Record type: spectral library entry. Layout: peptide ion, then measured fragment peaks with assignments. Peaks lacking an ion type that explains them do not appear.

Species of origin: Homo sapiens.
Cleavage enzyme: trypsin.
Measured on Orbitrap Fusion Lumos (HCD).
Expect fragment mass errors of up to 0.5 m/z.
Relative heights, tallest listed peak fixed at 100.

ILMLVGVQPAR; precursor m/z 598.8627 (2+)
627.28 / 100 [y6], 726.31 / 72 [y7], 227.12 / 60 [b2], 970.37 / 55 [y9], 199.11 / 43 [a2]
839.34 / 42 [y8], 358.12 / 38 [b3], 971.35 / 29 [y9+i], 628.27 / 26 [y6+i], 471.19 / 22 [y4 or b4]
727.30 / 21 [y7+i], 840.34 / 17 [y8+i], 343.10 / 15 [y3], 570.23 / 15 [y5 or b5], 359.16 / 8 [b3+i]
175.05 / 8 [y1], 443.24 / 7 [a4], 1083.51 / 6 [y10], 340.15 / 5 [b3-H2O], 246.10 / 4 [y2]
Posterior probability: 99%